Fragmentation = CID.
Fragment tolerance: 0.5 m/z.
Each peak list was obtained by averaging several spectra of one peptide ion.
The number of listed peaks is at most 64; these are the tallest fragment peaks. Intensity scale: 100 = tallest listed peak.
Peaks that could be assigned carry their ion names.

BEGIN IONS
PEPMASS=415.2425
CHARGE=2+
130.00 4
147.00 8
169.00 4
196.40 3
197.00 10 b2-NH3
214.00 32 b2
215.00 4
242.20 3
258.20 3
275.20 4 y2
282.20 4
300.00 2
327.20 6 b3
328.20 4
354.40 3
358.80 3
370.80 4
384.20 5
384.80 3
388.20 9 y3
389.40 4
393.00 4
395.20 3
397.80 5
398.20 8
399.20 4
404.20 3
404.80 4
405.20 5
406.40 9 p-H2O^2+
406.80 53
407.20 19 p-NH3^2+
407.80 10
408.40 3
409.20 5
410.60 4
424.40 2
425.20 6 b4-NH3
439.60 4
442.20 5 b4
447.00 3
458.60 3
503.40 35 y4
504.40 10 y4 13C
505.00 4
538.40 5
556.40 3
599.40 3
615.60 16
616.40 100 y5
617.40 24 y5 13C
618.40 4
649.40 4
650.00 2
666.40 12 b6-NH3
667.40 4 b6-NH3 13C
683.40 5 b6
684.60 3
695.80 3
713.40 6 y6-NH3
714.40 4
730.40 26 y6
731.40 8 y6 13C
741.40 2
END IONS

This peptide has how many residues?
7 residues.

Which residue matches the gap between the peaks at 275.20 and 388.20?
The residue matching the gap of 113.00 is leucine or isoleucine (L/I), residue mass 113.08.

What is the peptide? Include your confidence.
* VNLDLQK: 99%

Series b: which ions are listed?
b2, b3, b4 and b6.

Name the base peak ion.
mz=616.40; ion=y5; description=the last 5 residues (LDLQK), charge 1+

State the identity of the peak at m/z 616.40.
For m/z 616.40, the assignment is y5: the last 5 residues (LDLQK), charge 1+.